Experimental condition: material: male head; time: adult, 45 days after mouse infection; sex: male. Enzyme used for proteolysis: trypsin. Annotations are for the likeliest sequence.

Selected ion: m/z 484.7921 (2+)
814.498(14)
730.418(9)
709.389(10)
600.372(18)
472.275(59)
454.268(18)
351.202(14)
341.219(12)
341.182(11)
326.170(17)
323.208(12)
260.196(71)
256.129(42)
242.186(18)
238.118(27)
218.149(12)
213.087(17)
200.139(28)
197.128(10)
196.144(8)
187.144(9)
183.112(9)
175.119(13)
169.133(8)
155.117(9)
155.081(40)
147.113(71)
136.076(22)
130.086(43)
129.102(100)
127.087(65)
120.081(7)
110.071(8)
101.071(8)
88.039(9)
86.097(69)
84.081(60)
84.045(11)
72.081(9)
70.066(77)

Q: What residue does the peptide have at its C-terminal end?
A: Lysine, written K.

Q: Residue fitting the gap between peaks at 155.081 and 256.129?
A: Between the peaks lies a gap of 101.048, matching threonine (T), for which the residue mass is 101.048.

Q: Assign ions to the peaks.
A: {"147.113": "y1 +K", "260.196": "y2 +L", "472.275": "y4 +PD", "600.372": "y5 +K", "814.498": "y7 +TI", "155.081": "b2 +GP", "256.129": "b3 +T", "709.389": "b7", "129.102": "y1-H2O", "130.086": "y1-NH3", "242.186": "y2-H2O", "454.268": "y4-H2O", "238.118": "b3-H2O", "351.202": "b4-H2O", "127.087": "a2", "213.087": "int. PD", "326.170": "int. PDL", "341.182": "int. KPD", "70.066": "immonium P", "84.081": "immonium K-NH3", "86.097": "immonium L/I", "88.039": "immonium D"}

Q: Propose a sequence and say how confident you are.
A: GPTIKPDLK
Assignment confidence: 0.99

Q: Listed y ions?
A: y1, y2, y4, y5 and y7.